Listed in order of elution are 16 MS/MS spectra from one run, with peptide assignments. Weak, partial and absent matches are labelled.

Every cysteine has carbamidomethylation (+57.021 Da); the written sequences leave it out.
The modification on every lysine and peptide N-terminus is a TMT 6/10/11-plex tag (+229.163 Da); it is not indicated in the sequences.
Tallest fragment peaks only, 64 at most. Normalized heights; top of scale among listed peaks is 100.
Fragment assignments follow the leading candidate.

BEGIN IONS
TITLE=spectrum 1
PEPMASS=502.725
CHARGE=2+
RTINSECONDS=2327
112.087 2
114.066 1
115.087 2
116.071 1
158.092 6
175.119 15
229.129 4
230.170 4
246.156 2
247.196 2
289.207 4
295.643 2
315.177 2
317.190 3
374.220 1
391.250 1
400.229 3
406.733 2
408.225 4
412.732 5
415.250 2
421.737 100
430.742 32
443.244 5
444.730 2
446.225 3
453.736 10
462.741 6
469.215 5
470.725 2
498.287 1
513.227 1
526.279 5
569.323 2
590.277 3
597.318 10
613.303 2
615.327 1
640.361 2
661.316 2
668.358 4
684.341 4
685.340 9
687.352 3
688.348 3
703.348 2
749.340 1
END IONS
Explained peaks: y1 +R (175.119); y2 +A (246.156); y3 +A (317.190); b2 +SG (374.220); y1-NH3 (158.092); y2-NH3 (229.129); y4-CH4SO (400.229); y6-H3PO4++ (295.643); b3-H3PO4 (443.244); b4-H3PO4 (590.277); b5-H3PO4 (661.316); a1 (289.207); a3 (513.227); precursor-H3PO4++ (453.736); precursor-CH4SO++ (470.725); imm R-NH3 (112.087); intact tag (230.170)
Best hit: SGS(ph)M(ox)AAR (prob. 50%); else S(ph)GSM(ox)AAR (prob. 50%)
Taxon: Chlamydomonas reinhardtii

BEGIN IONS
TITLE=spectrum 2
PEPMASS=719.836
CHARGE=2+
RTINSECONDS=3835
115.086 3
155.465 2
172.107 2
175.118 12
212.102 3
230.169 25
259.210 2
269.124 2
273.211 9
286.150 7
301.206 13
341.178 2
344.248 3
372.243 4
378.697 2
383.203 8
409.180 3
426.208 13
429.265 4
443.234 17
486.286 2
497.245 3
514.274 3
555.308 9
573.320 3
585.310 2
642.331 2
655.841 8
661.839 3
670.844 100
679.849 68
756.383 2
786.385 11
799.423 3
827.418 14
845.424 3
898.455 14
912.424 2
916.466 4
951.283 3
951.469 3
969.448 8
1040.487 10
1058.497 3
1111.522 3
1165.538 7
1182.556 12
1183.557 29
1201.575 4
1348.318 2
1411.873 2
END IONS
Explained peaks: y1 +R (175.118); y5 (443.234); y6 +A (514.274); y7 +A (585.310); y8 +G (642.331); y10 +GS (786.385); b1 +A (301.206); b2 +A (372.243); b3 +G (429.265); b4 +G (486.286); y5-NH3 (426.208); y6-NH3 (497.245); y12-H3PO4 (912.424); y13-H3PO4 (969.448); y14-H3PO4 (1040.487); b5-H3PO4 (555.308); b8-H3PO4 (756.383); b9-H3PO4 (827.418); b10-H3PO4 (898.455); a1 (273.211); a2 (344.248); precursor-H3PO4++ (670.844); internal PGG (212.102); internal PGGG (269.124); intact tag (230.169)
Best hit: AAGGS(ph)GSGAAPGGGR (prob. 85%); else AAGGSGS(ph)GAAPGGGR (prob. 10%)
Explained intensity: 60% | Backbone bonds with an ion: 10 of 14 | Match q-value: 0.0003 | Taxon: Chlamydomonas reinhardtii | Residues whose order the peaks leave open: G6-S7, P11-G14

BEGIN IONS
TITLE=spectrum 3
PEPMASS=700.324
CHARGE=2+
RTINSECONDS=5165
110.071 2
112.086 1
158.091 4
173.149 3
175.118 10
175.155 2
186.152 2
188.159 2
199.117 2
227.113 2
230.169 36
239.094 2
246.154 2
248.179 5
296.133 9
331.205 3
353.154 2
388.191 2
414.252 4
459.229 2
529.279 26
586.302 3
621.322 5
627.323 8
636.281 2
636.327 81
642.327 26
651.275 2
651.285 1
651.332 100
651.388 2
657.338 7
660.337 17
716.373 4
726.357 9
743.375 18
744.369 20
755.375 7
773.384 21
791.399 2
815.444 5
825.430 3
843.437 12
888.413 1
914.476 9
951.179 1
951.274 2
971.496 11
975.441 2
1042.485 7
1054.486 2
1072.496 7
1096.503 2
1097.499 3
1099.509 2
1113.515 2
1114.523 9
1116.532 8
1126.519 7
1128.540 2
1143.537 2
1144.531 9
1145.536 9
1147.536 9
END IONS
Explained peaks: y1 +R (175.118); b2 +PS (414.252); b3 +D (529.279); b4 +G (586.302); b5 +A (657.338); b6 +S (744.369); b7 +V (843.437); b8 +A (914.476); b9 +G (971.496); y1-NH3 (158.091); y4-H3PO4 (388.191); y5-H3PO4 (459.229); y8-H3PO4 (716.373); y9-H3PO4 (773.384); y10-H3PO4 (888.413); y11-H3PO4 (975.441); b6-H2O (726.357); b7-H2O (825.430); a7 (815.444); precursor-H3PO4++ (651.332); imm R-NH3 (112.086); intact tag (230.169)
Best hit: PSDGASVAGSS(ph)R (prob. 55%); else PSDGASVAGS(ph)SR (prob. 40%)
Taxon: Chlamydomonas reinhardtii

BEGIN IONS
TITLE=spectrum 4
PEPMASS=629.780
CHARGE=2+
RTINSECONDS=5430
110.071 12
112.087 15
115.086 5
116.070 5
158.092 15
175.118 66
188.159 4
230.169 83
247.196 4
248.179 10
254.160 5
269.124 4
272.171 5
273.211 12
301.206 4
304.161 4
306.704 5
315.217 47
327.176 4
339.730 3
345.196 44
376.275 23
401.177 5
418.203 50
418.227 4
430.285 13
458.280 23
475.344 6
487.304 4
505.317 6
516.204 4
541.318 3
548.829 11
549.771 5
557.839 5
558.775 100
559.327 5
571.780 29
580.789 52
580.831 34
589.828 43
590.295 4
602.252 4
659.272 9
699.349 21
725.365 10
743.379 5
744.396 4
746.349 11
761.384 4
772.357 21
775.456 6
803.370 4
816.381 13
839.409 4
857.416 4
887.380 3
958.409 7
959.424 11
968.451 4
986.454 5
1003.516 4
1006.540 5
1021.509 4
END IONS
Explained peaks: y1 +R (175.118); y2 +E (304.161); y3 +N (418.203); b1 +D (345.196); b2 +L (458.280); b3 +T (559.327); y1-NH3 (158.092); y3-NH3 (401.177); y4-NH3 (516.204); y5-H3PO4 (602.252); y7-H3PO4 (816.381); b3-H2O (541.318); b5-H3PO4 (743.379); b6-H3PO4 (857.416); b7-H3PO4 (986.454); a2 (430.285); precursor-H3PO4++ (580.789); imm R-NH3 (112.087); intact tag (230.169)
Best hit: DLTS(ph)DNER (prob. 95%)
Explained intensity: 44% | Backbone bonds with an ion: 6 of 7 | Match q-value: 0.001 | Taxon: Chlamydomonas reinhardtii | Residues whose order the peaks leave open: S4-D5

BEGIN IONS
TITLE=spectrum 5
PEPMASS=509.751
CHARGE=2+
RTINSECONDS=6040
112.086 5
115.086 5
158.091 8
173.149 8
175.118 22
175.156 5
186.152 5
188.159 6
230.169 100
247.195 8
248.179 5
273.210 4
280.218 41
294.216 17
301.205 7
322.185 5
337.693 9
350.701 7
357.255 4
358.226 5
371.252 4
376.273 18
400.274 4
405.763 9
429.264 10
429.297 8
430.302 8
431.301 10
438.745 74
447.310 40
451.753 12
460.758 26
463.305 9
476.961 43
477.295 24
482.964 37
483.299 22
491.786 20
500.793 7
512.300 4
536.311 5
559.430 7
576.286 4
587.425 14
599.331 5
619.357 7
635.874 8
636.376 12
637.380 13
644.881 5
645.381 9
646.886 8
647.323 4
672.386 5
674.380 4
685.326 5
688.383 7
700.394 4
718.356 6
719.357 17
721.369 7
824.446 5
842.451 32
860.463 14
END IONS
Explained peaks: y1 +R (175.118); y2 +F (322.185); b1 +A (301.205); b2 +G (358.226); b3 +A (429.264); y1-NH3 (158.091); b4-H2O (512.300); b5-H3PO4 (599.331); a1 (273.210); precursor-H3PO4++ (460.758); imm R-NH3 (112.086); intact tag (230.169)
Best hit: AGATS(ph)FR (prob. 45%); else AGAT(ph)SFR (prob. 45%)
Taxon: Chlamydomonas reinhardtii

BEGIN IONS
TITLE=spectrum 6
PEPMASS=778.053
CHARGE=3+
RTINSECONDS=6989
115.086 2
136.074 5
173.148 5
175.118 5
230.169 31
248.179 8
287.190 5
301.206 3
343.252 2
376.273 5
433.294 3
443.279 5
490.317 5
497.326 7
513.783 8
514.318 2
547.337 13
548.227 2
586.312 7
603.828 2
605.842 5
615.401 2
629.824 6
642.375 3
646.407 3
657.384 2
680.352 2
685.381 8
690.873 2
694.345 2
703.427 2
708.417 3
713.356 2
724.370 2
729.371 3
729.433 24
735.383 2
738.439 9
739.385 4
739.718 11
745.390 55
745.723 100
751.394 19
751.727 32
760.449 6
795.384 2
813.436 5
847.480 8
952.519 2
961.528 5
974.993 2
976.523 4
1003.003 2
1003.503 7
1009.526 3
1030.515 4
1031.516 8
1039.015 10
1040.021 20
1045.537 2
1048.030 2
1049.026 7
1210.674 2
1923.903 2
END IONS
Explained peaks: y1 +K (376.273); y2 +G (433.294); y3 +G (490.317); y4 +G (547.337); y5 +V (646.407); y6 +G (703.427); y7 +G (760.449); y8 +S (847.480); y9 +E (976.523); b1 +G (287.190); b6 (586.312); b7 +V (685.381); b8 +Q (813.436); b10++ +GR (513.783); y10-H3PO4 (1045.537); b10-NH3 (1009.526); b12-H3PO4++ (629.824); b13-H3PO4++ (694.345); a7 (657.384); precursor-H3PO4+++ (745.390); imm Y (136.074); intact tag (230.169); precursor-H3PO4+++ iso1 (745.723)
Best hit: GGGAGGVQGRYS(ph)ESGGVGGGK (prob. 99%)
Explained intensity: 55% | Backbone bonds with an ion: 14 of 20 | Taxon: Chlamydomonas reinhardtii | Residues whose order the peaks leave open: G2-G6, G9-R10, Y11-S12

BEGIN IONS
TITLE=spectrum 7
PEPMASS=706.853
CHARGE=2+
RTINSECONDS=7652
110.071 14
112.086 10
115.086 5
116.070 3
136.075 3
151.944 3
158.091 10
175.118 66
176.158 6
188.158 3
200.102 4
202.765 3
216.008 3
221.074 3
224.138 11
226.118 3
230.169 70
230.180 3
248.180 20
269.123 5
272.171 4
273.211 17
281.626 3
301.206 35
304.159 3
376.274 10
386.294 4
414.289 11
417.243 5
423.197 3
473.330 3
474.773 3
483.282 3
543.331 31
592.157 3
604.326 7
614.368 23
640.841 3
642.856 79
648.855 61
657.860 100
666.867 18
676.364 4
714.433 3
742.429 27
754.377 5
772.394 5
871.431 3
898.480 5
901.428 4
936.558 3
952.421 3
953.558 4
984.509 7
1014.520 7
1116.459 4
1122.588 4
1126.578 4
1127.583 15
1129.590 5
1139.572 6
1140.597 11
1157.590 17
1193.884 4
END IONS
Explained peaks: y1 +R (175.118); y2 +E (304.159); y3 +L (417.243); b1 +A (301.206); b2 +L (414.289); b3 +E (543.331); b4 +A (614.368); b5 +Q (742.429); y1-NH3 (158.091); y7-H3PO4 (772.394); y8-H3PO4 (901.428); y9-H3PO4 (1014.520); b7-H3PO4 (898.480); b9-H3PO4 (1140.597); a1 (273.211); a2 (386.294); a5 (714.433); precursor-H3PO4++ (657.860); internal AQ (200.102); imm R-NH3 (112.086); intact tag (230.169)
Best hit: ALEAQSS(ph)LER (prob. 70%); else ALEAQS(ph)SLER (prob. 30%)
Taxon: Chlamydomonas reinhardtii

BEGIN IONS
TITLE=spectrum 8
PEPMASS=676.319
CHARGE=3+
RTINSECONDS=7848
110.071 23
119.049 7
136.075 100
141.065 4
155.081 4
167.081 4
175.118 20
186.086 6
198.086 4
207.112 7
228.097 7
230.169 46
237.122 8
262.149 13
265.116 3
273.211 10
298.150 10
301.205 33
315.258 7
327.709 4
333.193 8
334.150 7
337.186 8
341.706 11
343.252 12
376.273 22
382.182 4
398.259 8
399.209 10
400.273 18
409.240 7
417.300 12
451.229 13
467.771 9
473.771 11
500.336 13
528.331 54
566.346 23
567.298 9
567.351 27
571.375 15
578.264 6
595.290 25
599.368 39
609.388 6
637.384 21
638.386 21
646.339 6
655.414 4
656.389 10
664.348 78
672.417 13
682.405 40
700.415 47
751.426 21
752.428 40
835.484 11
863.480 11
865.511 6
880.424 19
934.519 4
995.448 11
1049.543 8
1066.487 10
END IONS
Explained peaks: y1 +R (175.118); y2 +S (262.149); y3 +H (399.209); b1 +L (343.252); b2 +G (400.273); b3 +Q (528.331); b4 +A (599.368); b5 +T (700.415); b6 +Y (863.480); b7 +A (934.519); b8 +D (1049.543); y3-NH3 (382.182); y5-H3PO4 (567.298); y6-H3PO4 (664.348); y8-H3PO4 (880.424); y9-H3PO4 (995.448); y10-H3PO4 (1066.487); b5-H2O (682.405); a1 (315.258); a3 (500.336); a4 (571.375); a5 (672.417); a6 (835.484); internal GQ (186.086); internal TY-CO (237.122); internal TY (265.116); imm H (110.071); imm Y (136.075); intact tag (230.169)
Best hit: LGQATYADSEPS(ph)VHSR (prob. 99%)
Explained intensity: 61% | Backbone bonds with an ion: 11 of 15 | Taxon: Chlamydomonas reinhardtii | Residues whose order the peaks leave open: S9-V13

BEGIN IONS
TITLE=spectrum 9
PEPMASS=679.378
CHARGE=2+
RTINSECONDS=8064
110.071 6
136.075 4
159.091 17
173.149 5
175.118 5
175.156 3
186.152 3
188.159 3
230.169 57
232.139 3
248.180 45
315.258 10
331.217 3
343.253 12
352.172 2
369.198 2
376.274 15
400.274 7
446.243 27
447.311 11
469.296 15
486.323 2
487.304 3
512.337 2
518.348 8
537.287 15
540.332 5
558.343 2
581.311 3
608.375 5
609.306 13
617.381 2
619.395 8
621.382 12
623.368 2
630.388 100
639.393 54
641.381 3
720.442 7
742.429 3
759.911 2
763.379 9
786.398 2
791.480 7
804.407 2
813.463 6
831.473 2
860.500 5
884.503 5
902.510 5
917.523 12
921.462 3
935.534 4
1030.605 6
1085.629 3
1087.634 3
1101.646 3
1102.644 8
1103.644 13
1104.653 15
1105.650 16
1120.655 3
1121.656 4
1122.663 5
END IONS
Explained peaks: y1 +K (376.274); y2 +A (447.311); y3 +A (518.348); y4 +T (619.395); y5 +T (720.442); y6 +A (791.480); b1 +L (343.253); b2 +G (400.274); y7-H3PO4 (860.500); y8-H3PO4 (917.523); b3-H3PO4 (469.296); b4-H3PO4 (540.332); b5-H3PO4 (641.381); b6-H3PO4 (742.429); b7-H3PO4 (813.463); b8-H3PO4 (884.503); a1 (315.258); precursor-H3PO4++ (630.388); intact tag (230.169)
Best hit: LGS(ph)ATTAAK (prob. 98%)
Explained intensity: 46% | Backbone bonds with an ion: 8 of 8 | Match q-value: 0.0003 | Taxon: Chlamydomonas reinhardtii | Residues whose order the peaks leave open: none

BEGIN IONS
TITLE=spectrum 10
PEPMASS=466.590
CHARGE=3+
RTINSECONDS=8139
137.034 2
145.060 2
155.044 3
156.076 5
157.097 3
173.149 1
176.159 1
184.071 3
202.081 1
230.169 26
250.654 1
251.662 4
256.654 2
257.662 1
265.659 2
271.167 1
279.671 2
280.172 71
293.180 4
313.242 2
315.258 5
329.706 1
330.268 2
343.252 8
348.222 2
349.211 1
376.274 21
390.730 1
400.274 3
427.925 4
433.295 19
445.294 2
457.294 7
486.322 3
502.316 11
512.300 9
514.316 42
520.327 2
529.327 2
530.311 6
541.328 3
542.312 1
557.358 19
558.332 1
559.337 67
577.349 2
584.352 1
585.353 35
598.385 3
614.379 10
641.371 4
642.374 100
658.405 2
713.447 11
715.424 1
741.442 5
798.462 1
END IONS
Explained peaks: y1 +K (376.274); y2 +G (433.295); b1 +L (343.252); b2 +G (400.274); b3 +G (457.294); b4 +G (514.316); b5 +A (585.353); b6 +G (642.374); b7 +V (741.442); b8 +G (798.462); y3-H3PO4 (502.316); y3-H3PO4++ (251.662); y4-H3PO4 (559.337); y4-H3PO4++ (280.172); y5-H3PO4 (658.405); y5-H3PO4++ (329.706); y6-H3PO4 (715.424); a1 (315.258); a4 (486.322); a5 (557.358); a6 (614.379); a7 (713.447); internal GV (157.097); intact tag (230.169)
Best hit: LGGGAGVGS(ph)GK (prob. 99%)
Explained intensity: 86% | Backbone bonds with an ion: 10 of 10 | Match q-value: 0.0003 | Taxon: Chlamydomonas reinhardtii | Residues whose order the peaks leave open: none

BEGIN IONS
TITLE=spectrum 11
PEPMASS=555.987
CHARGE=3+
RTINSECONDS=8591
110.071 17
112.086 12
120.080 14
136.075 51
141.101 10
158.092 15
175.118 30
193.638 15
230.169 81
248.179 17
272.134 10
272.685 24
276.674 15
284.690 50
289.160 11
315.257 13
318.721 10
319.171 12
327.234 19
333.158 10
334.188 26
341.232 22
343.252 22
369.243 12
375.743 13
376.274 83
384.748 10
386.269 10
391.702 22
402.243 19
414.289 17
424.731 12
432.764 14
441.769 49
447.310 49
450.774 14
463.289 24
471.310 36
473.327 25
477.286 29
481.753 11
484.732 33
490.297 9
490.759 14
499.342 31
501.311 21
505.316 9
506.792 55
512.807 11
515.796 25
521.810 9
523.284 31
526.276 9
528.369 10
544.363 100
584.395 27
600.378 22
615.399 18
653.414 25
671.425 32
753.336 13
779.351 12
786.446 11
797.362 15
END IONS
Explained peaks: y1 +K (376.274); y2 +A (447.310); y3 +P (544.363); y3++ (272.685); y4 +A (615.399); b1 +R (386.269); b1++ (193.638); b6++ (490.759); b7++ +A (526.276); b3-H3PO4++ (284.690); b4-H3PO4++ (341.232); b5-H3PO4++ (384.748); b5-H2O++ (424.731); b6-H3PO4++ (441.769); b6-H2O++ (481.753); b7-H3PO4++ (477.286); b8-H3PO4++ (512.807); imm R-NH3 (112.086); intact tag (230.169)
Best hit: RLS(ph)ISNAAPAK (prob. 99%)
Explained intensity: 41% | Backbone bonds with an ion: 6 of 10 | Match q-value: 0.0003 | Taxon: Chlamydomonas reinhardtii | Residues whose order the peaks leave open: L2-N6

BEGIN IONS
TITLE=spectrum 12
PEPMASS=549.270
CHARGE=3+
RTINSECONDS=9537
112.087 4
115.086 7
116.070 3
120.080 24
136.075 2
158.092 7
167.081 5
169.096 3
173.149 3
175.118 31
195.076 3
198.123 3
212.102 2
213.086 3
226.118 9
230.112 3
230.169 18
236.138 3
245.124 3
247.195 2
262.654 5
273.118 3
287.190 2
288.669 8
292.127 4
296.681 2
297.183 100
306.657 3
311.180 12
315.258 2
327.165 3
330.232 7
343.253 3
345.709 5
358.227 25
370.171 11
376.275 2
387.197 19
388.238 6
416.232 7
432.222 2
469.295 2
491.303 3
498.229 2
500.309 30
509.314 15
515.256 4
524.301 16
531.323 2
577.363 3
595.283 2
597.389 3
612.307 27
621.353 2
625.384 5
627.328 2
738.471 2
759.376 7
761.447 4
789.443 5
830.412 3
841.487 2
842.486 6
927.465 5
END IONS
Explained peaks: y1 +R (175.118); y3 +PD (387.197); y4 +Q (515.256); y5 +P (612.307); y5++ (306.657); y6 +F (759.376); y7 +A (830.412); y8 +P (927.465); b1 +Q (358.227); y1-NH3 (158.092); y2-NH3 (273.118); y3-NH3 (370.171); y4-NH3 (498.229); y5-NH3 (595.283); b3-H3PO4 (524.301); b4-H3PO4 (621.353); b6-H3PO4 (789.443); a1 (330.232); imm R-NH3 (112.087); imm F (120.080); intact tag (230.169)
Best hit: QPS(ph)PPAFPQPDR (prob. 99%)
Explained intensity: 43% | Backbone bonds with an ion: 8 of 11 | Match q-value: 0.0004 | Taxon: Chlamydomonas reinhardtii | Residues whose order the peaks leave open: P2-P4, P10-D11

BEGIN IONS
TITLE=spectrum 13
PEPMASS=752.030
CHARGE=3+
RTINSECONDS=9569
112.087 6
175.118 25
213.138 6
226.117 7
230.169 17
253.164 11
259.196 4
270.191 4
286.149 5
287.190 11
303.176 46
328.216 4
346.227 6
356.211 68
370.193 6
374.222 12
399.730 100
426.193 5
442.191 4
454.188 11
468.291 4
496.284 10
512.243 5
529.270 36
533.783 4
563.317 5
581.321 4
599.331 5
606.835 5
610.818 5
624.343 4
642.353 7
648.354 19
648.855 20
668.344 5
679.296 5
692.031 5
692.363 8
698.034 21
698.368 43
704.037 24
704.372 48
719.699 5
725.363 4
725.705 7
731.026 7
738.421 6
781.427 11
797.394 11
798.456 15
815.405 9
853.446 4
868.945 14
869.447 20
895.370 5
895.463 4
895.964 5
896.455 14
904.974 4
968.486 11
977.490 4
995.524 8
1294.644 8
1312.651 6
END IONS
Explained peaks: y1 +R (175.118); y2 +Q (303.176); y4 +PE (529.270); y6 +LR (798.456); y6++ (399.730); y9++ +LVD (563.317); y10++ +S (606.835); b1 +G (287.190); b2 +S(ph) (454.188); b4 +PQ (679.296); b6 +TD (895.370); y2-NH3 (286.149); y4-NH3 (512.243); y5-NH3 (668.344); y6-NH3 (781.427); y7-H2O (895.463); y7-NH3 (896.455); y8-NH3 (995.524); b2-H3PO4 (356.211); b4-H3PO4 (581.321); b6-H3PO4 (797.394); a1 (259.196); a2 (426.193); internal PQ (226.117); internal LR (270.191); internal PQTD (442.191); internal LRPE (496.284); imm R-NH3 (112.087); intact tag (230.169)
Best hit: GS(ph)PQTDM(ox)SLVDLRPEQR (prob. 95%)
Explained intensity: 55% | Backbone bonds with an ion: 10 of 16 | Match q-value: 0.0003 | Taxon: Chlamydomonas reinhardtii | Residues whose order the peaks leave open: P3-Q4, T5-D6, L9-D11, L12-R13, P14-E15

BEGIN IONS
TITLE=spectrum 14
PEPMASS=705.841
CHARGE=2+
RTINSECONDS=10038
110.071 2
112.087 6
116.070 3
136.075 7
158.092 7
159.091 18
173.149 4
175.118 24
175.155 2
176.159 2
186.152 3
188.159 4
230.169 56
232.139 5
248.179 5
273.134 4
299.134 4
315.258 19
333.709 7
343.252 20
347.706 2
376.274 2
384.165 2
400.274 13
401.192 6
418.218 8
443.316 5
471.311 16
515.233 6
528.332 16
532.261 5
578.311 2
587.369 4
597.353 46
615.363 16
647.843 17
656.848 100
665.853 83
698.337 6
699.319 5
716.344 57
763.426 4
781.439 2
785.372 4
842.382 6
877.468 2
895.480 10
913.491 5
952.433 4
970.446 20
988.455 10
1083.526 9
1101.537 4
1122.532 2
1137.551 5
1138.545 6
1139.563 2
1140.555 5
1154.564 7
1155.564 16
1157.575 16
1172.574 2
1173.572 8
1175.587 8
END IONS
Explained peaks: y1 +R (175.118); y2 +G (232.139); y3 +W (418.218); y4 +N (532.261); y6 +PS (716.344); b1 +L (343.252); b2 +G (400.274); b3 +A (471.311); b4 +G (528.332); y1-NH3 (158.092); y3-NH3 (401.192); y4-NH3 (515.233); y6-H2O (698.337); y6-NH3 (699.319); y7-H3PO4 (785.372); y8-H3PO4 (842.382); y10-H3PO4 (970.446); b5-H3PO4 (597.353); b7-H3PO4 (781.439); b8-H3PO4 (895.480); a1 (315.258); a3 (443.316); precursor-H3PO4++ (656.848); internal PSN (299.134); imm R-NH3 (112.087); imm W (159.091); intact tag (230.169)
Best hit: LGAGS(ph)PSNWGR (prob. 98%)
Explained intensity: 63% | Backbone bonds with an ion: 9 of 10 | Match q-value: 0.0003 | Taxon: Chlamydomonas reinhardtii | Residues whose order the peaks leave open: P6-S7

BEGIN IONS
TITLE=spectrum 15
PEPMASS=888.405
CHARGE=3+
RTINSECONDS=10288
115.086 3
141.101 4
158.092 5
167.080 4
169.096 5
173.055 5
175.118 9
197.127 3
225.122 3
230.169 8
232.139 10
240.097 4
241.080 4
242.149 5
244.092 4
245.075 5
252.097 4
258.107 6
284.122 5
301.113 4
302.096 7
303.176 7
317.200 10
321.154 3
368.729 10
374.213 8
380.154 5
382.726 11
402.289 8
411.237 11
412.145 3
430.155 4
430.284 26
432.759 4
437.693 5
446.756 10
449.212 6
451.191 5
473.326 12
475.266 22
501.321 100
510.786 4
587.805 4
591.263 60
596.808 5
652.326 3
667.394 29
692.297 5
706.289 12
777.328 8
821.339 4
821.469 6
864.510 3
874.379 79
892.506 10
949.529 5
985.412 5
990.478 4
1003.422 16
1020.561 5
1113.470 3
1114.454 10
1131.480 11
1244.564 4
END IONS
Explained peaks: y1 +R (175.118); y2 +G (232.139); y3 +A (303.176); y4 +A (374.213); y6 +GC (591.263); y7 +D (706.289); y8 +A (777.328); y9 +P (874.379); y9++ (437.693); y10 +E (1003.422); y11 +Q (1131.480); y12 +L (1244.564); b1 +S (317.200); b2 +L (430.284); b3 +A (501.321); b8 (990.478); y1-NH3 (158.092); y10-H2O (985.412); y11-H2O (1113.470); y11-NH3 (1114.454); b5-H3PO4 (667.394); b7-H3PO4 (821.469); b8-H3PO4 (892.506); b9-H3PO4 (949.529); b10-H3PO4 (1020.561); a2 (402.289); a3 (473.326); internal AP-CO (141.101); internal AP (169.096); internal GD (173.055); internal QE-H2O (240.097); internal LQ (242.149); internal AGD (244.092); internal DE (245.075); internal QE (258.107); internal PAD (284.122); internal GAGD (301.113); internal GDE (302.096); intact tag (230.169)
Best hit: SLAPS(ph)PGAGAGDELQEPADGCAAGR (prob. 99%)
Explained intensity: 79% | Backbone bonds with an ion: 15 of 24 | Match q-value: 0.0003 | Taxon: Chlamydomonas reinhardtii | Residues whose order the peaks leave open: P4-A8, G9-E13, G20-C21

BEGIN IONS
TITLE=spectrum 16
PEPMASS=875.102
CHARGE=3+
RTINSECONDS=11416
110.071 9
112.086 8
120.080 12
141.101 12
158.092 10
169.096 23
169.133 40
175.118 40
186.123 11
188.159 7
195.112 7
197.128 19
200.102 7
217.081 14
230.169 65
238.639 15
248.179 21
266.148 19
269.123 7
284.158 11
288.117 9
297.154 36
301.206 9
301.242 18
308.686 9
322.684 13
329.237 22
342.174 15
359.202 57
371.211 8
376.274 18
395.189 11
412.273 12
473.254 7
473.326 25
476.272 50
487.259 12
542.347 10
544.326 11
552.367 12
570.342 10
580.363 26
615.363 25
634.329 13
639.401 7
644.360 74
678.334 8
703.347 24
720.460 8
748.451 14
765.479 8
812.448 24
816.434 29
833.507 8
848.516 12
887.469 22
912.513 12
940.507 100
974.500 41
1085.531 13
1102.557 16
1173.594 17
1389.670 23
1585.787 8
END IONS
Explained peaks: y1 +R (175.118); y3 +PS (359.202); y4 +Q (487.259); y5 +F (634.329); b1 +V (329.237); b2 +M(ox) (476.272); b4 +PA (644.360); b6 +PA (812.448); b7 +Q (940.507); y1-NH3 (158.092); y3-NH3 (342.174); y6-H3PO4 (703.347); y7-H3PO4 (816.434); y8-H3PO4 (887.469); y9-H3PO4 (974.500); y10-H3PO4 (1102.557); y11-H3PO4 (1173.594); y13-H3PO4 (1389.670); y15-H3PO4 (1585.787); b2-CH4SO (412.273); b4-CH4SO (580.363); b6-CH4SO (748.451); a1 (301.242); a7 (912.513); internal PA-CO (141.101); internal PA (169.096); internal PV-CO (169.133); internal PV (197.128); internal AQ (200.102); internal SE (217.081); internal PAP (266.148); internal PVS (284.158); internal SEA (288.117); internal PAQ (297.154); imm R-NH3 (112.086); imm F (120.080); intact tag (230.169)
Best hit: VM(ox)PAPAQPVSEAQSAIS(ph)FQPSR (prob. 99%)
Explained intensity: 76% | Backbone bonds with an ion: 9 of 21 | Taxon: Chlamydomonas reinhardtii | Residues whose order the peaks leave open: P3-A4, P5-A6, P8-S17, P20-S21

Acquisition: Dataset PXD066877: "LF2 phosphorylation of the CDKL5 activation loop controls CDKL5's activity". The sample under study is from Chlamydomonas reinhardtii. The sample: method: TMT 6-plex, Q Exactive Plus. Proteins were digested with trypsin. Fragmentation used: HCD.